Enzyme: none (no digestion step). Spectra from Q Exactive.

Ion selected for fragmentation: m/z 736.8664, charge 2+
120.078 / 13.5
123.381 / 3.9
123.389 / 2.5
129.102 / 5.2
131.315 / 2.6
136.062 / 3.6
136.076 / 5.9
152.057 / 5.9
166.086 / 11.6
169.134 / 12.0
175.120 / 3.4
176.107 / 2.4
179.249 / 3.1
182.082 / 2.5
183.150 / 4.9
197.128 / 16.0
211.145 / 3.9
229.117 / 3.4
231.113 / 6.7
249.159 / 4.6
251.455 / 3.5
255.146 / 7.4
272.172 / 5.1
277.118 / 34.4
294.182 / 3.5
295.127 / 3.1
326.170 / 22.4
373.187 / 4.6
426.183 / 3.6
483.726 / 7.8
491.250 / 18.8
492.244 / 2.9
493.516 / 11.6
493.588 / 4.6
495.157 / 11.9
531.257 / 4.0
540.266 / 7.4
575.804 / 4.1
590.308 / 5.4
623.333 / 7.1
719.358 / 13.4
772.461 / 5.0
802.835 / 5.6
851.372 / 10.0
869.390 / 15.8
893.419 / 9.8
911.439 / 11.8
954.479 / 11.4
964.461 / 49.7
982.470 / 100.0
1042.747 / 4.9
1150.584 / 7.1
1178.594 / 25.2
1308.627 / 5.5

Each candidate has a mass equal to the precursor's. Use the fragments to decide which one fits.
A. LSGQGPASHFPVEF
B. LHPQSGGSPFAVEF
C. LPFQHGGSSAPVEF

The answer is LPFQHGGSSAPVEF, option C. The b and y ion matches total 6 for A, 4 for B and 9 for C.

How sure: firm
Peak assignments: 166.086 y1+, 295.127 y2+, 491.250 y4+, 211.145 b2+, 623.333 b5+, 911.439 b9+, 982.470 b10+, 540.266 b11++, 1178.594 b12+, 277.118 y2-H2O+, 719.358 b7-H2O+, 893.419 b9-H2O+, 964.461 b10-H2O+, 531.257 b11-H2O++, 183.150 a2+, 954.479 a10+, 169.134 internal PV-CO, 197.128 internal PV, 229.117 internal VE, 326.170 internal PVE, 373.187 internal PFQ, 120.078 imm(F)